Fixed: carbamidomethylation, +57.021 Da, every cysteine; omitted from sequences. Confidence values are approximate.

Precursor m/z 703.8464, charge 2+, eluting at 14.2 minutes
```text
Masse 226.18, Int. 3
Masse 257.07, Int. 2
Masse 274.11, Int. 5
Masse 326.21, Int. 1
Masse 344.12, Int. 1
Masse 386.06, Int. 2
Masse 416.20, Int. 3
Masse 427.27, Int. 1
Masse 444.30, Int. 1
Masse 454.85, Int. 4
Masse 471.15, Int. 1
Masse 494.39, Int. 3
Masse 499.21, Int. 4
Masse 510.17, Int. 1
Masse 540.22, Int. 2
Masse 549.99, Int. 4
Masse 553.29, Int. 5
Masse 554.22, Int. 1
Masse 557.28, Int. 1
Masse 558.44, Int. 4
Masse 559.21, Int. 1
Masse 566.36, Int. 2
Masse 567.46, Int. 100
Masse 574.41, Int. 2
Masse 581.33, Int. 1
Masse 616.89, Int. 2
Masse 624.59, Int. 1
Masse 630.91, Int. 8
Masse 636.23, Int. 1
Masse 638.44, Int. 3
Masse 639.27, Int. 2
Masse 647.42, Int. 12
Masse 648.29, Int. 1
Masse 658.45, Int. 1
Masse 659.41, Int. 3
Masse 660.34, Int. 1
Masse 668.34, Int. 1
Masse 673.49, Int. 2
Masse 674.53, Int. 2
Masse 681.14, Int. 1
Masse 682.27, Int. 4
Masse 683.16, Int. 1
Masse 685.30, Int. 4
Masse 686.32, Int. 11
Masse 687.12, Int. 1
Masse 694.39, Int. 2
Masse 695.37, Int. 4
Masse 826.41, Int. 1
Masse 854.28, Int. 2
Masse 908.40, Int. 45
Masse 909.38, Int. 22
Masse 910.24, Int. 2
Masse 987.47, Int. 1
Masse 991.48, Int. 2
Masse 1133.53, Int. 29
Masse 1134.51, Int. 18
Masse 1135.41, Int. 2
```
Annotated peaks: y3 at 416.20; y4 at 553.29; y5 at 682.27; y7 at 908.40; y7(2+) at 454.85; y9 at 1133.53; y9(2+) at 567.46; y10(2+) at 647.42; b2 at 274.11; b4 at 499.21; b8 at 991.48; b10(2+) at 630.91; y9-H2O(2+) at 558.44; y10-H2O(2+) at 638.44; y4 13C at 554.22; y5 13C at 683.16; y7 13C at 909.38; y9 13C at 1134.51
Match: ICPQPEEHRIQ, near certain, 99%
Molecular formula: C59H95N19O19S; Error: +0.7 ppm; Matched intensity: 77%; Backbone bonds with an ion: 7 of 10; Protein match: Alpha-2-macroglobulin (A2M, Q7SIH1); Neutral mass: 1405.678 Da; Peptide ends: one end was not made by the enzyme; Order taken from the database: P3-Q4, P5-E6, R9-I10

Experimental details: Material from Mus musculus was analysed. The sample: material: pulmonary artery smooth muscle cells; genotype: BMPR2 mutant, PERK conditional knockout; treatment: hypoxia. The digest was prepared with trypsin. Measured on Orbitrap Fusion ETD. Fragments were measured at unit resolution, so match them within 0.5 m/z.